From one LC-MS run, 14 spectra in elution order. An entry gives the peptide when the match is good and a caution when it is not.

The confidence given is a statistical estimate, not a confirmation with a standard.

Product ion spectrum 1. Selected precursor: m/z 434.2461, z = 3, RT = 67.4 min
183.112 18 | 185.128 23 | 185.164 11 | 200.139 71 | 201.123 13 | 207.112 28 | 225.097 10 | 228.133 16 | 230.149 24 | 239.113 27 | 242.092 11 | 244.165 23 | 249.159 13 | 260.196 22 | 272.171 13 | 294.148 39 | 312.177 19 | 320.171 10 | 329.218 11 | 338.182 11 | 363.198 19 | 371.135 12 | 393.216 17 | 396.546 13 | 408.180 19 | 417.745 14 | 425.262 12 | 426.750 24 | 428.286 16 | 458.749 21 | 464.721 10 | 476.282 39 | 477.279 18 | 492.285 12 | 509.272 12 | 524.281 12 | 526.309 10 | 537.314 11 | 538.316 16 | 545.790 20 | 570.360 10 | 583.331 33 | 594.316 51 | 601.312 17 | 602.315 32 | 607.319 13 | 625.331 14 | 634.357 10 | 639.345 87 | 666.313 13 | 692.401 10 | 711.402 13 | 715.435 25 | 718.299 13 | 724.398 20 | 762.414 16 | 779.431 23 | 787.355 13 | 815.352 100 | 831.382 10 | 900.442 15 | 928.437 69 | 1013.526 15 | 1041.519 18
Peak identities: {"294.148": "y2 +M[+15.9949]K", "393.216": "y3 +V", "492.285": "y4 +V", "692.401": "y6 +TV", "779.431": "y7 +S", "458.749": "y8++ +H", "509.272": "y9++ +T", "185.128": "b2 +AL", "230.149": "y2-CH4SO", "329.218": "y3-CH4SO", "428.286": "y4-CH4SO", "715.435": "y7-CH4SO", "426.750": "y8-CH4SO++"}
Best hit: ALVTHSTVVVM[+15.9949]K - probable

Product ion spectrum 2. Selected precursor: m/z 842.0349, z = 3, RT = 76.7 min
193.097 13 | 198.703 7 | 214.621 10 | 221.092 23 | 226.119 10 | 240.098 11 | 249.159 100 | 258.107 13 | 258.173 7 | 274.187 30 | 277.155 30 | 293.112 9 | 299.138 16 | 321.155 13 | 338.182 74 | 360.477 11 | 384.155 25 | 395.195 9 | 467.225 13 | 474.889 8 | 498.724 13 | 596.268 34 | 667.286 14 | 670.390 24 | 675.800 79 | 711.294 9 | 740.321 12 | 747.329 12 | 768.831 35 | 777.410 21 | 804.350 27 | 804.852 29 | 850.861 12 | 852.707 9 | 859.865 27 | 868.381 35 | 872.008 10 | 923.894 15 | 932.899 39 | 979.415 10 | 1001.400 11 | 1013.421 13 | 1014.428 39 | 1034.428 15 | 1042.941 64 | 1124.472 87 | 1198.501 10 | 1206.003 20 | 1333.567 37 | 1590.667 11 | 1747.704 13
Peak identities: {"338.182": "y2 +YR", "467.225": "y3 +E", "596.268": "y4 +E", "711.294": "y5 +D", "498.724": "y7++ +ER", "675.800": "y10++ +PQE", "740.321": "y11++ +E", "768.831": "y12++ +G", "804.350": "y13++ +A", "868.381": "y14++ +Q", "932.899": "y15++ +E", "1014.428": "y16++ +Y", "1042.941": "y17++ +G", "1124.472": "y18++ +Y", "1206.003": "y19++ +Y", "277.155": "b2 +IY", "321.155": "y2-NH3", "979.415": "y7-NH3", "1333.567": "y10-NH3", "667.286": "y10-NH3++", "1590.667": "y13-NH3", "859.865": "y14-NH3++", "923.894": "y15-H2O++", "1034.428": "y17-NH3++", "249.159": "a2", "193.097": "int. YG-CO", "221.092": "int. YG", "226.119": "int. PQ", "240.098": "int. EQ-H2O", "258.107": "int. EQ", "293.112": "int. YE", "384.155": "int. YYG", "804.852": "y13++ isotope"}
Best hit: IYYGYEQAGEPQEERDEEYR - confident

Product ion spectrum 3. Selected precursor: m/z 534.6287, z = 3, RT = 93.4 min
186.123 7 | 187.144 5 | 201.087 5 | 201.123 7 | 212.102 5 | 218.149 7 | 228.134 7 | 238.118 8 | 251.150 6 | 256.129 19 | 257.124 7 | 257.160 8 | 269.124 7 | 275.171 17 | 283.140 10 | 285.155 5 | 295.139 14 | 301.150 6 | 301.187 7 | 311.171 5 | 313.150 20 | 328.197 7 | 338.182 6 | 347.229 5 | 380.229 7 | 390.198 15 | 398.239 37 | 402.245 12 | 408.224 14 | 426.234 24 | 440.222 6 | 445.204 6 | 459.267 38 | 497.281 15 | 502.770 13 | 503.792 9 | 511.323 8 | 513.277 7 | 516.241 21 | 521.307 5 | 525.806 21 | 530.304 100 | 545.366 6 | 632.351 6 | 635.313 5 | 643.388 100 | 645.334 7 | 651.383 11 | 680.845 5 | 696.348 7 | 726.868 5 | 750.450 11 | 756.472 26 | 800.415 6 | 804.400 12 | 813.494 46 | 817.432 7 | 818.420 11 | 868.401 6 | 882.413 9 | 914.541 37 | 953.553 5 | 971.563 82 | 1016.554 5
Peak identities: {"338.182": "y2 +YR", "651.383": "y5 +SLI", "750.450": "y6 +V", "1016.554": "y8 +HE", "680.845": "y11++ +SEQ"}
Best hit: KLSEQHEVSLIYR - probable

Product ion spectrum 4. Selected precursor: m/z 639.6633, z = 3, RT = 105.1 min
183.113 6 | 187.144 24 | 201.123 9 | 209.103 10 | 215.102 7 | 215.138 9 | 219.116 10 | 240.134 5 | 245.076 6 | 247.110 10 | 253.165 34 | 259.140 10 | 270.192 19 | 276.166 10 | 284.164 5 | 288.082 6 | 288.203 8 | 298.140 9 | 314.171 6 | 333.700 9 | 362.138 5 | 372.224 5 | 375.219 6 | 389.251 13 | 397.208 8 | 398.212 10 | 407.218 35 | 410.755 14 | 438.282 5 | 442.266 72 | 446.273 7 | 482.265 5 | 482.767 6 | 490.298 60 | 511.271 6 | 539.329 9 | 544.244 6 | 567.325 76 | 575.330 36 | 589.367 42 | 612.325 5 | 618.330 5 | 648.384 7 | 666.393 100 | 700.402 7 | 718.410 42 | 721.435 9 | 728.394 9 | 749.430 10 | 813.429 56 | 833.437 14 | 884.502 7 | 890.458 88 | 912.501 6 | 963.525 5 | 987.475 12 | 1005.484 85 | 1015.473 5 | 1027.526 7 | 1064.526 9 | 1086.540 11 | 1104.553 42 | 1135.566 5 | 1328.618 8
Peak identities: {"276.166": "y2 +TR", "389.251": "y3 +L", "490.298": "y4 +T", "589.367": "y5 +V", "718.410": "y6 +E", "833.437": "y7 +D", "890.458": "y8 +G", "1005.484": "y9 +D", "1104.553": "y10 +V", "270.192": "b2 +LR", "438.282": "b4 +PA", "567.325": "b5 +E", "284.164": "b5++", "666.393": "b6 +V", "333.700": "b6++", "813.429": "b7 +M[+15.9949]", "407.218": "b7++", "912.501": "b8 +V", "1027.526": "b9 +D", "1328.618": "b12 +GDE", "259.140": "y2-NH3", "372.224": "y3-NH3", "700.402": "y6-H2O", "987.475": "y9-H2O", "1086.540": "y10-H2O", "253.165": "b2-NH3", "648.384": "b6-H2O", "749.430": "b7-CH4SO", "398.212": "b7-H2O++", "963.525": "b9-CH4SO", "539.329": "a5", "884.502": "a8", "618.330": "precursor-CH4SO+++", "183.113": "int. VT-H2O", "187.144": "int. TL-CO", "201.123": "int. VT", "215.102": "int. VD", "215.138": "int. TL", "219.116": "int. VM[+15.9949]-CO", "245.076": "int. DE", "247.110": "int. VM[+15.9949]", "288.082": "int. DGD", "298.140": "int. PAE", "362.138": "int. M[+15.9949]VD", "397.208": "int. PAEV", "544.244": "int. PAEVM[+15.9949]"}
Best hit: LRPAEVM[+15.9949]VDGDEVTLTR - confident

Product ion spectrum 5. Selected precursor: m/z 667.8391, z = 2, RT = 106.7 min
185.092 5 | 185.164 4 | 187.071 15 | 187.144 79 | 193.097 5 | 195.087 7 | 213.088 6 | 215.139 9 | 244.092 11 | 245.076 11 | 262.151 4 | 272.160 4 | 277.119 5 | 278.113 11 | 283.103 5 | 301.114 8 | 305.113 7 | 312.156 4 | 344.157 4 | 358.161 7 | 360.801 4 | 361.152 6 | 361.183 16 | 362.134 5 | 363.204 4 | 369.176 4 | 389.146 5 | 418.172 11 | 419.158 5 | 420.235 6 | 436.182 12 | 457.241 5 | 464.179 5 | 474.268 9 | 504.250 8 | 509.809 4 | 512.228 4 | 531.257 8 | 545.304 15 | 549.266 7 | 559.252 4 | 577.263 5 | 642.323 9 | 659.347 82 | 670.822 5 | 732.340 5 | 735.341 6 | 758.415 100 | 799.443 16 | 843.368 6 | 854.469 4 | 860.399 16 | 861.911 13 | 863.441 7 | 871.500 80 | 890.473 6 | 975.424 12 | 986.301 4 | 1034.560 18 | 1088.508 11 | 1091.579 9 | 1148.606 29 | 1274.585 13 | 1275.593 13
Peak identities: {"361.183": "y3 +GER", "474.268": "y4 +L", "545.304": "y5 +A", "659.347": "y6 +N", "758.415": "y7 +V", "871.500": "y8 +L", "1034.560": "y9 +Y", "1091.579": "y10 +G", "1148.606": "y11 +G", "187.071": "b2 +GE", "244.092": "b3 +G", "301.114": "b4 +G", "464.179": "b5 +Y", "577.263": "b6 +L", "344.157": "y3-NH3", "457.241": "y4-NH3", "642.323": "y6-NH3", "854.469": "y8-NH3", "283.103": "b4-H2O", "559.252": "b6-H2O", "436.182": "a5", "549.266": "a6", "278.113": "int. GGY"}
Best hit: GEGGYLVNALGER - confident
Looks chimeric with: TIGM[+15.9949]IGHWIDQNNQNSR (3+), giving b2 215.139, y2 262.151, b3 272.160, y4 504.250, y6 732.340, y7 860.399, y8 975.424, y9 1088.508, y10 1274.585

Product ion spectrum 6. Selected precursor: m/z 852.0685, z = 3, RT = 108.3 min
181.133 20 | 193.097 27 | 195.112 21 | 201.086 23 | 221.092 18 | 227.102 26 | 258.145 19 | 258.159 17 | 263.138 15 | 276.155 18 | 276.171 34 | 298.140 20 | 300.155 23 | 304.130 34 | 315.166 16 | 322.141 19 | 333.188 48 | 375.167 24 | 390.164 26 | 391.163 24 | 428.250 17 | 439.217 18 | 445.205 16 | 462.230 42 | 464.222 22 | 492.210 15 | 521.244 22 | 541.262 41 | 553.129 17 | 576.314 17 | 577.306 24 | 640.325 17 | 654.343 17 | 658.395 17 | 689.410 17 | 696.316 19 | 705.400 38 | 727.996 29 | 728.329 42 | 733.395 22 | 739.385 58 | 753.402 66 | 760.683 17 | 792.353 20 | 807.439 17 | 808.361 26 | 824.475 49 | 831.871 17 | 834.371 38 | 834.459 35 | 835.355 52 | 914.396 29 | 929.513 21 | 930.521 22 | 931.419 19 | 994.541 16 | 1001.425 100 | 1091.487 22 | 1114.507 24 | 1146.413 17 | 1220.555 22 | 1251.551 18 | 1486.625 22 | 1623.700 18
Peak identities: {"276.155": "y2 +EK", "439.217": "y3 +Y", "696.316": "y5 +EQ", "914.396": "y7 +SM", "1001.425": "y8 +S", "1114.507": "y9 +I", "1251.551": "y10 +H", "1091.487": "y19++", "727.996": "y19+++", "276.171": "b2 +KF", "258.145": "y2-H2O", "492.210": "y8-H2O++", "1623.700": "y14-NH3", "258.159": "b2-H2O", "298.140": "int. PEA", "304.130": "int. FSS-H2O", "322.141": "int. FSS", "390.164": "int. SSQS", "445.205": "int. PEAF", "728.329": "y19+++ isotope"}
Best hit: KFPPPEAFSSQSHISSMEQYEK - probable

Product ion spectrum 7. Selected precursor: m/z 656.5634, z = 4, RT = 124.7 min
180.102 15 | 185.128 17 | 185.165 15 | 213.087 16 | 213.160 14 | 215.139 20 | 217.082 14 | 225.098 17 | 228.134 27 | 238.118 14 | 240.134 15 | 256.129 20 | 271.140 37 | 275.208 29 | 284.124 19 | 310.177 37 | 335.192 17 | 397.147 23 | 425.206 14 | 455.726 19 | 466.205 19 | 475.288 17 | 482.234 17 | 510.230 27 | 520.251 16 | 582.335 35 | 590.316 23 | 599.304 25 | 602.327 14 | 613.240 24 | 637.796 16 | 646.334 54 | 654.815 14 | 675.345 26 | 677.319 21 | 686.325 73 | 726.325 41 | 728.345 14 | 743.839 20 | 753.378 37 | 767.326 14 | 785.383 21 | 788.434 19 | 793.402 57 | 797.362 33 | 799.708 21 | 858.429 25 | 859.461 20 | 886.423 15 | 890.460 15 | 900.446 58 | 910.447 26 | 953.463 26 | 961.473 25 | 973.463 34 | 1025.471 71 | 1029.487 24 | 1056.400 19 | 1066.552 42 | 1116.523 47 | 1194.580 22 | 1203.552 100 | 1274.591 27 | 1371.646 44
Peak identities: {"275.208": "y2 +KK", "475.288": "y4 +AE", "590.316": "y5 +D", "753.378": "y6 +Y", "900.446": "y7 +F", "1029.487": "y8 +E", "1116.523": "y9 +S", "1203.552": "y10 +S", "1274.591": "y11 +A", "637.796": "y11++", "1371.646": "y12 +P", "686.325": "y12++", "743.839": "y13++ +D", "228.134": "b3 +GGL", "238.118": "int. PAS-H2O", "256.129": "int. PAS", "284.124": "int. DPA"}
Best hit: GGLGDGHVM[+15.9949]IALDPASSEFYDAEKK - confident
Looks chimeric with: GNVIPADHVLSTYGADALR (3+), giving b3 271.140, y6 602.327, y9 953.463, y10 1066.552

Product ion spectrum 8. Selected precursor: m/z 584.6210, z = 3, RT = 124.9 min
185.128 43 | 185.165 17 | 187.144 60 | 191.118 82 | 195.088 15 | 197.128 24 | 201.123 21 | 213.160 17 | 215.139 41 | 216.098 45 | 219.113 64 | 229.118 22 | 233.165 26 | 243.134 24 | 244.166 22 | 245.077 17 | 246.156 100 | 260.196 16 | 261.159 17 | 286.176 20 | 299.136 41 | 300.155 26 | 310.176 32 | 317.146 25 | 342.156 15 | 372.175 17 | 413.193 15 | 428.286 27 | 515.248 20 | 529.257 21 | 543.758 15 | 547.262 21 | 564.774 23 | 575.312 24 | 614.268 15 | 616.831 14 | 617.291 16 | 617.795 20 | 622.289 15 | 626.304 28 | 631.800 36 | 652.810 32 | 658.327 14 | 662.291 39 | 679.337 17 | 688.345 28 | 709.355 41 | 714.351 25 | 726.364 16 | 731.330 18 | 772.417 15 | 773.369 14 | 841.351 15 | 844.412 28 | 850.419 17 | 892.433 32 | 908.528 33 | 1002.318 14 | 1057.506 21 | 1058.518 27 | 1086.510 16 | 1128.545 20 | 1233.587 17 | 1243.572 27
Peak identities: {"413.193": "y7++", "229.118": "b2 +LD", "201.123": "a2"}
Best hit: LDPAKMTVATEFGDEK - possible

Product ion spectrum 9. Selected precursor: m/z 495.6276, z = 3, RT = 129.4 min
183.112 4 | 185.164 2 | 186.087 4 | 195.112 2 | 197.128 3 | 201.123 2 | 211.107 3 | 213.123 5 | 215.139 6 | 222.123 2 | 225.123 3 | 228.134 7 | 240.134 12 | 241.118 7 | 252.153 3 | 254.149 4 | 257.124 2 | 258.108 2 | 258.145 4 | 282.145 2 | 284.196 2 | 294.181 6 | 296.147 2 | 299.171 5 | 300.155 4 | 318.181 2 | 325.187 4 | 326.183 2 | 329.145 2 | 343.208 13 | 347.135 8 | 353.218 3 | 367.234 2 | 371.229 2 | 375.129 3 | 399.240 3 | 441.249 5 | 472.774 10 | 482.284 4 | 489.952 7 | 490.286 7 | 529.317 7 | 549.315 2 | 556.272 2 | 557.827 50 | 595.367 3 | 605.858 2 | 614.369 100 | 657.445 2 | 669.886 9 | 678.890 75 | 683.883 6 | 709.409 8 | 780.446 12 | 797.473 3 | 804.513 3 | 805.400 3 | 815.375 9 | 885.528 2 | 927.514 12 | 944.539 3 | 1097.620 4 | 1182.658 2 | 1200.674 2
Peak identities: {"343.208": "y3 +PAR", "797.473": "y7", "399.240": "y7++", "944.539": "y8 +F", "472.774": "y8++", "529.317": "y9++ +L", "557.827": "y10++ +G", "614.369": "y11++ +L", "678.890": "y12++ +E", "258.145": "b2 +KE", "371.229": "b3 +L", "326.183": "y3-NH3", "482.284": "y4-NH3", "595.367": "y5-NH3", "709.409": "y6-NH3", "780.446": "y7-NH3", "927.514": "y8-NH3", "1097.620": "y10-NH3", "549.315": "y10-NH3++", "605.858": "y11-NH3++", "669.886": "y12-H2O++", "240.134": "b2-H2O", "241.118": "b2-NH3", "353.218": "b3-H2O", "489.952": "precursor-NH3+++", "186.087": "int. AN", "228.134": "int. NL", "282.145": "int. ELG-H2O", "284.196": "int. LGL", "299.171": "int. ANL", "300.155": "int. ELG", "318.181": "int. GLF", "490.286": "precursor-NH3+++ isotope"}
Best hit: KELGLFANLRPAR - confident

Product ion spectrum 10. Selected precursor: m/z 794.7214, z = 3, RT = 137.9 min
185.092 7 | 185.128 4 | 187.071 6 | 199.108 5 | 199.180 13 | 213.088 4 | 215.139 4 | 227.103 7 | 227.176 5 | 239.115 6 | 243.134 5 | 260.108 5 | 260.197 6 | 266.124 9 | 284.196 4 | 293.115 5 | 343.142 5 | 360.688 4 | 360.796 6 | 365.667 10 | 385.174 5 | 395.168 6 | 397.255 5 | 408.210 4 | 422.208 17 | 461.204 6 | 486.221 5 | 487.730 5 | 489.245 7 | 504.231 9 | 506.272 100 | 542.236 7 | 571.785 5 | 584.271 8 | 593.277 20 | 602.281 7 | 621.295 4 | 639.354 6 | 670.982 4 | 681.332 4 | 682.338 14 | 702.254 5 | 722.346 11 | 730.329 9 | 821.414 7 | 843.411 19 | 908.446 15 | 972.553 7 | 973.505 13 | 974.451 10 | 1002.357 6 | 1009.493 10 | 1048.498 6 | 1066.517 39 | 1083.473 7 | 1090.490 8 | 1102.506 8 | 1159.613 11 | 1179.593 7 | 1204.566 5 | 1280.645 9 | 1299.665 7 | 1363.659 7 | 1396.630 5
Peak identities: {"506.272": "y4", "621.295": "y5 +D", "722.346": "y6 +T", "821.414": "y7 +V", "908.446": "y8 +S", "1009.493": "y9 +T", "1066.517": "y10 +G", "1179.593": "y11 +L", "1280.645": "y12 +T", "266.124": "b2 +HQ", "504.231": "b4 +HT", "730.329": "b6 +PE", "365.667": "b6++", "843.411": "b7 +I", "422.208": "b7++", "974.451": "b8 +M", "487.730": "b8++", "1102.506": "b9 +Q", "602.281": "b10++ +T", "489.245": "y4-NH3", "1048.498": "y10-H2O", "385.174": "b3-H2O", "486.221": "b4-H2O", "593.277": "b10-H2O++", "185.092": "int. PS", "199.108": "int. TP", "213.088": "int. DP", "215.139": "int. TL", "227.103": "int. PE", "239.115": "int. HT", "243.134": "int. EI", "260.108": "int. MQ"}
Best hit: HQHTPEIMQTLGTSVTDPSFR - confident

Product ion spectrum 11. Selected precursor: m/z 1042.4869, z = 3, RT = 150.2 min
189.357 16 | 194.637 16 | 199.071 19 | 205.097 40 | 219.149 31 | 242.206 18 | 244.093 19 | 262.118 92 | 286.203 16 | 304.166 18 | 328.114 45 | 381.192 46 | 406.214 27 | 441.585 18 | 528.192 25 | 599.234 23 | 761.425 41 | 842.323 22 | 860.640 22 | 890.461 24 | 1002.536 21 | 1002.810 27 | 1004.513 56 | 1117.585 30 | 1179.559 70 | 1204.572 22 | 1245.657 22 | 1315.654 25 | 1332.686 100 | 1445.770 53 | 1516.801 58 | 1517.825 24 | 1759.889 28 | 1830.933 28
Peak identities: {"761.425": "y7", "890.461": "y8 +E", "1004.513": "y9 +N", "1117.585": "y10 +L", "1245.657": "y11 +Q", "1332.686": "y12 +S", "1445.770": "y13 +I", "1516.801": "y14 +A", "1759.889": "y16 +NE", "1830.933": "y17 +A", "1179.559": "y22++", "205.097": "b2 +GF", "262.118": "b3 +G", "1315.654": "y12-NH3", "244.093": "int. NE", "304.166": "int. GFV", "328.114": "int. PDD", "528.192": "int. PDDAE", "599.234": "int. PDDAEA"}
Best hit: GFGFVEMPDDAEANEAISQLNESSLNGRK - probable

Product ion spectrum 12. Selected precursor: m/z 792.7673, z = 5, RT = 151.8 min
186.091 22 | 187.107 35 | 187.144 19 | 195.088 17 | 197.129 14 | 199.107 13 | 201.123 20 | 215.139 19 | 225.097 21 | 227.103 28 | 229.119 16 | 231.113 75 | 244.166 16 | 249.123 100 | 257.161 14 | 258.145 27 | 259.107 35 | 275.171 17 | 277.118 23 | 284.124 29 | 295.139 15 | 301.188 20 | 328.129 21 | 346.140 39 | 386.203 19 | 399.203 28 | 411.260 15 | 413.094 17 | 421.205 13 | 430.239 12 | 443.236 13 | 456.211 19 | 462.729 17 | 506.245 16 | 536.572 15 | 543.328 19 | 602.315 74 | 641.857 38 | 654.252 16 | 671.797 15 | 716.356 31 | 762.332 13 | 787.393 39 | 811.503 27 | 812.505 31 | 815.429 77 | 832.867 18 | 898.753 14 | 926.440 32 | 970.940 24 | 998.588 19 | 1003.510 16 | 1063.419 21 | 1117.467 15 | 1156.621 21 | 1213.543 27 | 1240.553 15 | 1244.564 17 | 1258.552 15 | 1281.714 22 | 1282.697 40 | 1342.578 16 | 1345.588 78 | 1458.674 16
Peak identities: {"275.171": "y2 +QK", "602.315": "y5 +PTE", "716.356": "y6 +N", "787.393": "y7 +A", "462.729": "y8++ +H", "506.245": "y9++ +S", "1213.543": "y11 +SD", "1342.578": "y12 +E", "671.797": "y12++", "536.572": "y14+++ +HQ", "832.867": "y15++ +G", "970.940": "y17++ +YL", "277.118": "b2 +EF", "257.161": "y2-H2O", "258.145": "y2-NH3", "386.203": "y3-H2O", "259.107": "b2-H2O", "346.140": "b3-H2O", "249.123": "a2", "421.205": "int. FSVS", "456.211": "int. PTEQ"}
Best hit: EFSVSSNMWRPEELDIVYLGHQESDSHANPTEQK - probable

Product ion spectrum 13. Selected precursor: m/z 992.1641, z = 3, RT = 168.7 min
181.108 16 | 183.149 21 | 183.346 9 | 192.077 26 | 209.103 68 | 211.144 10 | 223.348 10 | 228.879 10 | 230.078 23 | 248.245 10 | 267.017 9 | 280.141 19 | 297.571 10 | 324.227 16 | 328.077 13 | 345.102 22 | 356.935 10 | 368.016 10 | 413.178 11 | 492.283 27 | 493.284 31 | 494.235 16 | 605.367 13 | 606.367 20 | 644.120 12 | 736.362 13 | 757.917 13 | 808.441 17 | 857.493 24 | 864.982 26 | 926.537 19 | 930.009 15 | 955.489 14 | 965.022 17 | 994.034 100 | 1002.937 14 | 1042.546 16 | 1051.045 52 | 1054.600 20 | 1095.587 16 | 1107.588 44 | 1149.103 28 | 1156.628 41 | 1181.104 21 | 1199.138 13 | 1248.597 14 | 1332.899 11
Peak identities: {"857.493": "y7", "757.917": "y14++", "808.441": "y15++ +T", "864.982": "y16++ +I", "965.022": "y18++ +AE", "1051.045": "y20++ +DG", "1107.588": "y21++ +I", "1181.104": "y22++ +M[+15.9949]", "955.489": "y8-NH3", "1149.103": "y22-CH4SO++", "345.102": "int. NDD"}
Best hit: GINDDVM[+15.9949]IDGAEITGLGTLTDIAIRNDR - probable

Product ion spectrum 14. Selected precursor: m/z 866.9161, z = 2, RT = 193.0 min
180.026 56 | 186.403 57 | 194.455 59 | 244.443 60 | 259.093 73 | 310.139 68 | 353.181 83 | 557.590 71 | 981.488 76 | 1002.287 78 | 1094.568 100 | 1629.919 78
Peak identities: {"981.488": "y8", "1094.568": "y9 +L", "310.139": "b3 +[-17.0265]-QPT"}
Best hit: [-17.0265]-QPTAEELADLMFAWK - possible

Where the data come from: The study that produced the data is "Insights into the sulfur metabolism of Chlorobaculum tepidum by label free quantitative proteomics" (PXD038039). Source species: Chlorobaculum tepidum TLS. Conditions of this sample: material: whole cell lysate; time: 20 hours post incubation. Digestion was done with trypsin. Frag. method: HCD.